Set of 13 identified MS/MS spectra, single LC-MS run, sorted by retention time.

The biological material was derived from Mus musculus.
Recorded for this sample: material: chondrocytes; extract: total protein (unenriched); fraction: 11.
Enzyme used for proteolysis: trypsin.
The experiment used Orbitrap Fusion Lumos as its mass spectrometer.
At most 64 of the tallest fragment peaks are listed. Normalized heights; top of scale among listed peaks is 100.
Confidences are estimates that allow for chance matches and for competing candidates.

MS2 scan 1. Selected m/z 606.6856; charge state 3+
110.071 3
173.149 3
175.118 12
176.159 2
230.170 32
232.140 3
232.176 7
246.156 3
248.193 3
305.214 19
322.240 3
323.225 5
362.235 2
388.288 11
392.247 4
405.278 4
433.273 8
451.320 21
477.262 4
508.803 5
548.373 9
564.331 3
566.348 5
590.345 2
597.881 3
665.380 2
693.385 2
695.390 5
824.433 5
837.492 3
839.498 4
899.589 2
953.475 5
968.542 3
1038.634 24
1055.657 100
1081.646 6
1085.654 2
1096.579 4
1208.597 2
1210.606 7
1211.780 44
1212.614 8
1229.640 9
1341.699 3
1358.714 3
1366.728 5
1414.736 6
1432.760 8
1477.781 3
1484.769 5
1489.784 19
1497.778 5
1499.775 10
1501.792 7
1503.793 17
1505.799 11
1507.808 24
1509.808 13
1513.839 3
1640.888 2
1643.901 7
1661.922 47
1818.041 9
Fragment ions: whole tag 305.214 | a1 405.278 | b1 433.273 | y1 451.320 | y2 566.348 | y3 695.390 | y4 824.433 | y5 953.475 | p 1818.041
Proposed sequence: (+304.21)-QK(+304.21)EEEDK(+304.21)
Confidence: 90%

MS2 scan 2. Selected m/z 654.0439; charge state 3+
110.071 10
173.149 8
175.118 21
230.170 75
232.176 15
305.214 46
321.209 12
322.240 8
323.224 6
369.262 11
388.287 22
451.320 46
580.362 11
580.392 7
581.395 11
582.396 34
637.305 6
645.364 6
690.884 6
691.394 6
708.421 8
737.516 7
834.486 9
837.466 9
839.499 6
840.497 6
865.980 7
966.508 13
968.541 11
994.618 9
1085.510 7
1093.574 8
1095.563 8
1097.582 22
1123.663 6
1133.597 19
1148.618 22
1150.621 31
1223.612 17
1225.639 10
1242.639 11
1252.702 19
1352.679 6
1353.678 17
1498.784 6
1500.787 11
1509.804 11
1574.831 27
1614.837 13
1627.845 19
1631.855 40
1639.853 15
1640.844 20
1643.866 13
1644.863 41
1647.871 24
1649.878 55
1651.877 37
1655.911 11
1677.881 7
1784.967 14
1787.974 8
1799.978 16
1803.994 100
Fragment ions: whole tag 305.214 | b1(2+) 369.262 | y1 451.320 | y2 580.362 | b6(2+) 690.884 | y3-NH3 691.394 | y3 708.421 | b1 737.516 | y4 837.466 | y5 966.508 | b3 994.618 | b4 1123.663 | y7 1223.612 | b5 1252.702 | b7 1509.804
Proposed sequence: (+304.21)-K(+304.21)QEEEQEK(+304.21)
Confidence: 99%

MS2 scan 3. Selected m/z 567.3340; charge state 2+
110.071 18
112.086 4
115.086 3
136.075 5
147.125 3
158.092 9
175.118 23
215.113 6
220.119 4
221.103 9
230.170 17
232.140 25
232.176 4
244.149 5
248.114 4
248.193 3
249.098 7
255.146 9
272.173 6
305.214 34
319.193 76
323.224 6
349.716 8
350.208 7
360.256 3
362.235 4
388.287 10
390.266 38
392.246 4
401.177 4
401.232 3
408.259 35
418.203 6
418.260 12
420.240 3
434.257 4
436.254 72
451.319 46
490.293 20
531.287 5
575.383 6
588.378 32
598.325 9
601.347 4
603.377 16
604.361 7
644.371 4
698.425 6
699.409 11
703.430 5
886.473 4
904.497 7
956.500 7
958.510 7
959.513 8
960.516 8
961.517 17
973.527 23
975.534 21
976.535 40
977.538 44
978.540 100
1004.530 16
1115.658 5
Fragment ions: imm R-NH3 112.086 | y1-NH3 158.092 | y1 175.118 | y2-NH3 215.113 | y2 232.140 | whole tag 305.214 | b1 362.235 | y4-NH3 401.177 | y4 418.203 | b2 490.293 | y5 531.287 | a3 575.383 | b3 603.377 | y6 644.371
Proposed sequence: (+304.21)-GQIIGEGR
Confidence: 90%

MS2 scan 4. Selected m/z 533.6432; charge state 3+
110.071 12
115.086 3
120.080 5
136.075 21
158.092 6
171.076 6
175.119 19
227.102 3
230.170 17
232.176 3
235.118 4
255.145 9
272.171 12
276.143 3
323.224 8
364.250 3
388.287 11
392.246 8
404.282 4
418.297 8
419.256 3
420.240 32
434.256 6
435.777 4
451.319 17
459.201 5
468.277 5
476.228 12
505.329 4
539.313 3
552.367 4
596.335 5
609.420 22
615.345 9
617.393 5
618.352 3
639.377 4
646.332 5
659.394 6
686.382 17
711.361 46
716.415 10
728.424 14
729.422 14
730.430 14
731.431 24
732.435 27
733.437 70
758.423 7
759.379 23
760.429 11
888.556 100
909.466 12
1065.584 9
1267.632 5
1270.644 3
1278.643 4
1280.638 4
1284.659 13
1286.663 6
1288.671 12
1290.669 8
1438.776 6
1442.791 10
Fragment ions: imm F 120.080 | y1-NH3 158.092 | y1 175.119 | y2-NH3 255.145 | y2 272.171 | a1 364.250 | b1 392.246 | y5-H2O(2+) 435.777 | b2 539.313 | b3 596.335 | internal PSK(+304.21) 617.393 | b4 711.361 | y5 888.556
Proposed sequence: (+304.21)-SFGDPSK(+304.21)PR
Confidence: 99%

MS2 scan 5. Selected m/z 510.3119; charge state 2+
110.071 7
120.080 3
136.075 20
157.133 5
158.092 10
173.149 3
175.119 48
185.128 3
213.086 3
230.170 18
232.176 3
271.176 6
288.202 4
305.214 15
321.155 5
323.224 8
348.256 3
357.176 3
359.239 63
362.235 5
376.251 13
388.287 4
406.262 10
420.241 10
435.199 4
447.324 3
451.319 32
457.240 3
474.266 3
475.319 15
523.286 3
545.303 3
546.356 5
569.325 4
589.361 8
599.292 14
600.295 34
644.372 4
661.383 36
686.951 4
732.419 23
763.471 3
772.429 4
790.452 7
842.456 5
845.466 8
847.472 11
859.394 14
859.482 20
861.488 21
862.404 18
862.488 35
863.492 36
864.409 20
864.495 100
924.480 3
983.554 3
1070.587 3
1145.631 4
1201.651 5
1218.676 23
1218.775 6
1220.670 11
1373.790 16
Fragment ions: y1-NH3 158.092 | y1 175.119 | y2-NH3 271.176 | y2 288.202 | whole tag 305.214 | a1 348.256 | internal VADA 357.176 | y3 359.239 | b1 376.251 | a2 447.324 | y4-NH3 457.240 | y4 474.266 | b2 475.319 | y5 545.303 | b3 546.356 | y6 644.372 | b4 661.383 | b5 732.419
Proposed sequence: (+304.21)-AVADAIR
Confidence: 99%

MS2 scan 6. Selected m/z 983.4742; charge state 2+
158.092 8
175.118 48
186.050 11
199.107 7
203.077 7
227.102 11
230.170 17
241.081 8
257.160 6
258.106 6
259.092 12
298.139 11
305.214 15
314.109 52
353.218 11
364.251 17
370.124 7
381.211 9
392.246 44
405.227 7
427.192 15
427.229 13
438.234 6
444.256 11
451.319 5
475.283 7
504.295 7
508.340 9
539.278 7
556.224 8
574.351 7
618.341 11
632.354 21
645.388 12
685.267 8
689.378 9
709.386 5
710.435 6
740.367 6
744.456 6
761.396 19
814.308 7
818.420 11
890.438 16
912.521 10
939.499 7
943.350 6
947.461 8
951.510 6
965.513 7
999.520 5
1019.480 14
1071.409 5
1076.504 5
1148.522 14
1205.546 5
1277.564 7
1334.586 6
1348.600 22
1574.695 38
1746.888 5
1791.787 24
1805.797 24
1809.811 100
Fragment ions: y1-NH3 158.092 | y1 175.118 | y2-NH3 257.160 | internal PEA 298.139 | whole tag 305.214 | a1 364.251 | b1 392.246 | y3 405.227 | y4 504.295 | internal PEAEE 556.224 | b3 618.341 | y5 632.354 | internal PEAEEE 685.267 | b4 689.378 | y6 761.396 | b5 818.420 | y7 890.438 | b6 947.461 | y8 1019.480 | b7 1076.504 | y9 1148.522 | b8 1205.546 | y10 1277.564 | b9 1334.586 | y11 1348.600 | y13 1574.695
Proposed sequence: (+304.21)-SPEAEEEEEQVMVR
Confidence: 99%

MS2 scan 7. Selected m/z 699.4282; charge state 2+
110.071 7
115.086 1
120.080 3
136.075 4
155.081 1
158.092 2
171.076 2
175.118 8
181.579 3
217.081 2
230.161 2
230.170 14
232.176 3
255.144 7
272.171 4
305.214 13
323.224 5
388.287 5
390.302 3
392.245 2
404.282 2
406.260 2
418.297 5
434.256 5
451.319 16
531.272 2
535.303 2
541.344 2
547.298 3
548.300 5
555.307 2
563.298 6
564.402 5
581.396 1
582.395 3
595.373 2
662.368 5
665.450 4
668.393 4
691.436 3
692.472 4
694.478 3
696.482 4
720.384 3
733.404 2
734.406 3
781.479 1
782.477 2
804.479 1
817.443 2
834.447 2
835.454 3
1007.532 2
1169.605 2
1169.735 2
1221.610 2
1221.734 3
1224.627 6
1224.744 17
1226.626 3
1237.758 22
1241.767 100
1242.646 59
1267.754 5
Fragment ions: whole tag 305.214 | a1 406.260 | b1 434.256 | y1 451.319 | a2 535.303 | b2 563.298 | y2 564.402 | b3 662.368 | y3 665.450 | b4 733.404 | b5 834.447
Proposed sequence: (+304.21)-EEVATLK(+304.21)
Confidence: 90%

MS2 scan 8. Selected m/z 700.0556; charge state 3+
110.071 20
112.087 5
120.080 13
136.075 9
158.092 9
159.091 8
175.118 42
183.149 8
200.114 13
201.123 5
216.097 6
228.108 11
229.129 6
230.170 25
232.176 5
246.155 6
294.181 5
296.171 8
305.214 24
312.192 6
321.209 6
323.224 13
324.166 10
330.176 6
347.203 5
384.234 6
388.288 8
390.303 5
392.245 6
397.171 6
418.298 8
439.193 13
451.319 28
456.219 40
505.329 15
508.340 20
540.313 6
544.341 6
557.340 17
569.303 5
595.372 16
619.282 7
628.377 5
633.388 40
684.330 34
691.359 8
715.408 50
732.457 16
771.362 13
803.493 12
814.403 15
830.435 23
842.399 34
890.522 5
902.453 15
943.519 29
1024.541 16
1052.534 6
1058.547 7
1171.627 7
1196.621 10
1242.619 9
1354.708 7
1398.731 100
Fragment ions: imm W 159.091 | whole tag 305.214 | b1 392.245 | y1 451.319 | b2 505.329 | y2 508.340 | y3 595.372 | b3 633.388 | b4 732.457 | b5 803.493 | b6 890.522
Proposed sequence: (+304.21)-SLQVASQQGNWSGK(+304.21)
Confidence: 99%

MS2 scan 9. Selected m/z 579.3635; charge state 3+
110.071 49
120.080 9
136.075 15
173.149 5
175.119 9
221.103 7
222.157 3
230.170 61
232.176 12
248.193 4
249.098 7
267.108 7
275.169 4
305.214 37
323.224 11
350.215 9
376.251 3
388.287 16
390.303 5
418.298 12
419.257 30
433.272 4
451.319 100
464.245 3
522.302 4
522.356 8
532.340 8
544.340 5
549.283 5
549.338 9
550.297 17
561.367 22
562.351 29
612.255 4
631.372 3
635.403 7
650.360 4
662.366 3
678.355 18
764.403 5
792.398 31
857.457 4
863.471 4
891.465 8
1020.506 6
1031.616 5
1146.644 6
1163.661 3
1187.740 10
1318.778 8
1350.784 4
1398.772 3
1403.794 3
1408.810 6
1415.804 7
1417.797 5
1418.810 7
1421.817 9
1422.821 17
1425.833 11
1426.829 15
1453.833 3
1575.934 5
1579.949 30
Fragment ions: whole tag 305.214 | a1 390.303 | b1 418.298 | y1 451.319 | b2 549.338 | y3 635.403 | y8 1187.740 | y9 1318.778
Proposed sequence: (+304.21)-IMPTVVRPSK(+304.21)
Confidence: 90%

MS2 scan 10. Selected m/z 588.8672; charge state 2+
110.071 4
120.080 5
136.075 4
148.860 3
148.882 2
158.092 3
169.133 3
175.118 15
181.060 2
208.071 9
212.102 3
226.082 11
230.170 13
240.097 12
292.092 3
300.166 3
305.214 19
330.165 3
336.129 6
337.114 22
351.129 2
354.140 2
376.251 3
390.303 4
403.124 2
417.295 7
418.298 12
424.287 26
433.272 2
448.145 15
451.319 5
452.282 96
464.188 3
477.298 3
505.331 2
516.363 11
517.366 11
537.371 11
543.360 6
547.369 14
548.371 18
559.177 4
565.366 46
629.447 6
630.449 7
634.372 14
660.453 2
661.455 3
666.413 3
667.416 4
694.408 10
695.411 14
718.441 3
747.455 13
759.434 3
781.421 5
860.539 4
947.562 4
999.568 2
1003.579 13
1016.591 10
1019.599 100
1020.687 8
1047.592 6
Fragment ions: y1-NH3 158.092 | y1 175.118 | y3-NH3 300.166 | whole tag 305.214 | a1 390.303 | b1 418.298 | b2 505.331 | y5 543.360 | b3 634.372 | b4 747.455 | y7 759.434 | b5 860.539
Proposed sequence: (+304.21)-LSEIIAAR
Confidence: 90%

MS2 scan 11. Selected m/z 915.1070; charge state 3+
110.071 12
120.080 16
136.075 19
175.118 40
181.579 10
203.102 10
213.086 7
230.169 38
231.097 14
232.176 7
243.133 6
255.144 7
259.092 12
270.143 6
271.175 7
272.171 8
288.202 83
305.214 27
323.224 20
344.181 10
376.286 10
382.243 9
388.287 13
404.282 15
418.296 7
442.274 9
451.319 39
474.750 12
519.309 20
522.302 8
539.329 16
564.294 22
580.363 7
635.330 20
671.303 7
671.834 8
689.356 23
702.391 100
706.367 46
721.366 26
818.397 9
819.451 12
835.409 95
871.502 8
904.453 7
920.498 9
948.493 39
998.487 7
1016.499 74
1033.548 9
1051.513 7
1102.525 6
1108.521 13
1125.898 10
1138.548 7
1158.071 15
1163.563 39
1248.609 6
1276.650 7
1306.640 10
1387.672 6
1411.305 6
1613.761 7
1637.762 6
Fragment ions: imm F 120.080 | y1 175.118 | internal TE-CO 203.102 | internal TE-H2O 213.086 | internal TE 231.097 | internal EI 243.133 | internal EE 259.092 | y2-NH3 271.175 | y2 288.202 | whole tag 305.214 | a1 376.286 | b1 404.282 | b2 519.309 | y7 689.356 | b4 721.366 | y8 818.397 | b5 835.409 | a6 920.498 | b6 948.493 | y10-H2O 998.487 | y10 1016.499 | b7 1108.521 | y11 1163.563 | y12 1276.650 | y13-H2O 1387.672
Proposed sequence: (+304.21)-VDSDNLC(+57.02)TEEIFPTEGAGTDLR
Confidence: 99%

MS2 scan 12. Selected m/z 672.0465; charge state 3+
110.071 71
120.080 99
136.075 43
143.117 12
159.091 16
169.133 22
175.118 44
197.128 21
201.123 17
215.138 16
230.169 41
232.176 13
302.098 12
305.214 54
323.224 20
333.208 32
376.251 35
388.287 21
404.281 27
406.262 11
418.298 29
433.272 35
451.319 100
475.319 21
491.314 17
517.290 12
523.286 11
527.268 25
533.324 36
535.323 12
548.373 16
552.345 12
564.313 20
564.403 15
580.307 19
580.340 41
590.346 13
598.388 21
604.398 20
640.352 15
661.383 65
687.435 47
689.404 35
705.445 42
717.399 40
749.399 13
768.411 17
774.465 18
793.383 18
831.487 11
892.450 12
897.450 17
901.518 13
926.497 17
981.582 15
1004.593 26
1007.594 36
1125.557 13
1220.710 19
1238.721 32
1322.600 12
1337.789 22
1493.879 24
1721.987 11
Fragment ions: imm H 110.071 | y1 175.118 | whole tag 305.214 | b1 404.281 | b2 491.314 | y5 527.268 | b3 604.398 | y6 640.352 | b4-H2O 687.435 | b4 705.445 | y7 768.411 | y8 897.450 | b7 1004.593 | y10 1125.557
Proposed sequence: (+304.21)-VSLTLADLEQLAGSHR
Confidence: 99%

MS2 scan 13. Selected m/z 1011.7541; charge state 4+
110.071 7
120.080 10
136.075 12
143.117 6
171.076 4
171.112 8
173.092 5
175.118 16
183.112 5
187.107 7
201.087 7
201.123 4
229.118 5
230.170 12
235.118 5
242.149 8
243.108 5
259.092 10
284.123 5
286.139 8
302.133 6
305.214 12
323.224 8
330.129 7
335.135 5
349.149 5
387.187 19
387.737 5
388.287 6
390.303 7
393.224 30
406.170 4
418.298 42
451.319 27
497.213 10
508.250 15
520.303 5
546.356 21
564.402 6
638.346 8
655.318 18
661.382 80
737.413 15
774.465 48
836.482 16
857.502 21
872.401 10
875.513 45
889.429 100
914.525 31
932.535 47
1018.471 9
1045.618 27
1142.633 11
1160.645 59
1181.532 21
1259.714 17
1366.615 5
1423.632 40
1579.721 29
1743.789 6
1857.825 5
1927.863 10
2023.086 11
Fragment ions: imm H 110.071 | imm F 120.080 | imm Y 136.075 | internal GL-CO 143.117 | internal GL 171.112 | internal TA 173.092 | y1 175.118 | internal VS 187.107 | internal AE 201.087 | internal DL-CO 201.123 | internal DL 229.118 | internal PH 235.118 | internal LQ 242.149 | internal GGQ 243.108 | internal EE 259.092 | internal DVS-H2O 284.123 | internal GLD 286.139 | internal DVS 302.133 | whole tag 305.214 | internal AEE 330.129 | internal NYG 335.135 | internal ANY 349.149 | internal DLTG 387.187 | a1 390.303 | y3 393.224 | internal ANYG 406.170 | b1 418.298 | internal PHFD 497.213 | y4 508.250 | b2 546.356 | y5 655.318 | b3 661.382 | b4 774.465 | b5-H2O 857.502 | y7-NH3 872.401 | b5 875.513 | y7 889.429 | b6-H2O 914.525 | b6 932.535 | y8 1018.471 | b7 1045.618 | b8-H2O 1142.633 | b8 1160.645 | y9 1181.532 | b9 1259.714 | y11 1366.615 | y12 1423.632 | y14 1579.721 | y17 1927.863
Proposed sequence: (+304.21)-IQDLTGLDVSTAEELQVANYGVGGQYEPHFDFAR
Confidence: 99%